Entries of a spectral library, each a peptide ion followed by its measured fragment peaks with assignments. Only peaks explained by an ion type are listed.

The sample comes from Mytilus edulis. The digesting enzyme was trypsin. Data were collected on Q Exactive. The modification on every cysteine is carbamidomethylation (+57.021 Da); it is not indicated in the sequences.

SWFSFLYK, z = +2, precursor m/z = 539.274
84.081 21 imm. K-NH3
86.097 83 imm. L/I
120.081 80 imm. F
129.102 23 y1-H2O
130.086 10 y1-NH3
136.075 10 imm. Y
147.112 21 y1
159.091 19 imm. W
207.112 5 int FS-CO
235.108 20 int FS
246.123 100 a2
274.117 39 b2
292.163 5 y2-H2O
310.176 41 y2
348.191 10 int SFL
364.166 33 int FSF-H2O
382.172 9 int FSF
423.260 10 y3
570.322 9 y4
657.358 27 y5
804.427 66 y6
Estimated probability: 0.99

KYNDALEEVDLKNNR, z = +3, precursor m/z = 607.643
136.075 46 imm. Y
175.119 37 y1
301.113 18 int NDA
322.695 26 y5^2
393.138 12 int YND
403.204 49 y3
531.299 60 y4
592.273 19 b5
644.384 61 y5
705.357 28 b6
742.383 11 y6-NH3
759.409 100 y6
806.401 13 a7
834.404 19 b7
858.479 31 y7
963.434 20 b8
987.521 42 y8
1098.560 12 y9-H2O
1116.567 46 y9
1229.640 15 y10
Estimated probability: 0.99

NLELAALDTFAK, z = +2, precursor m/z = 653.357
102.055 25 imm. E
120.080 100 imm. F
129.102 55 y1-H2O
130.086 29 y1-NH3
147.112 39 y1
185.128 7 int LA
200.139 77 a2
201.122 49 y2-NH3
211.106 14 b2-NH3
215.139 11 int LE-CO
218.149 9 y2
228.133 59 b2
229.117 13 int LD
243.132 11 int LE
357.177 30 b3
466.267 10 y4
581.295 7 y5
765.406 13 y7
836.442 39 y8
949.526 28 y9
1078.573 28 y10
Estimated probability: 0.99

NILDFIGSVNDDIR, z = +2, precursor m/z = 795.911
120.080 16 imm. F
175.118 10 y1
200.139 67 a2
201.123 5 int LD-CO
228.133 36 b2
229.117 5 int LD
233.164 4 int FI-CO
235.107 1 int DF-CO
261.158 1 int FI
263.102 1 int DF
271.176 3 y2-NH3
288.202 46 y2
323.206 1 b3-H2O
341.217 11 b3
342.203 3 int ILD
345.102 3 int NDD
376.185 9 int LDF
403.229 10 y3
439.217 3 b4-NH3
456.242 14 b4
489.268 1 int ILDF
575.318 6 a5
585.305 2 b5-H2O
586.285 3 b5-NH3
603.312 8 b5
632.296 9 y5
716.398 2 b6
731.367 8 y6
818.398 14 y7
857.414 4 y8-H2O
858.391 5 y8-NH3
875.419 100 y8
971.481 3 y9-NH3
988.502 41 y9
1135.570 35 y10
1232.577 2 y11-H2O
1233.571 3 y11-NH3
1250.596 47 y11
1345.669 3 y12-H2O
1363.681 37 y12
Estimated probability: 0.99

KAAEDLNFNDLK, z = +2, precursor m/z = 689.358
101.107 6 a1
102.055 10 imm. E
120.081 26 imm. F
129.102 100 y1-H2O
130.086 28 y1-NH3
147.112 40 y1
183.112 9 b2-NH3
200.139 6 b2
260.195 25 y2
271.176 6 b3
489.267 12 y4
515.244 6 b5
628.330 9 b6
680.839 5 precursor-NH3^2
750.380 9 y6
863.451 11 y7
961.459 38 y8-NH3
1107.529 6 y9
1118.507 23 b10
1178.566 25 y10
1249.604 21 y11
Estimated probability: 0.99

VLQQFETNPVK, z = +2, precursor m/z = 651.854
101.071 65 imm. Q
102.054 8 imm. E
120.080 32 imm. F
129.102 24 y1-H2O
130.085 18 y1-NH3
147.112 39 y1
169.133 18 int PV-CO
185.164 100 a2
197.127 13 int PV
212.102 8 int NP
213.159 37 b2
216.096 8 int TN
242.149 25 int LQ
246.179 8 y2
249.122 3 int FE-CO
257.123 20 int QQ
259.106 3 int FE-H2O
276.133 3 int QF
277.116 13 int FE
325.222 4 y3-H2O
341.216 16 b3
343.232 79 y3
370.207 7 int LQQ
440.249 8 y4-NH3
457.275 25 y4
492.206 4 int FETN
536.771 35 y9-H2O^2
558.322 49 y5
669.352 11 y6-H2O
687.365 47 y6
834.431 92 y7
944.475 18 y8-H2O
945.462 35 y8-NH3
962.489 51 y8
1072.536 8 y9-H2O
1073.519 40 y9-NH3
1090.548 36 y9
1203.635 3 y10
1204.634 3 y10 M+1
Estimated probability: 0.99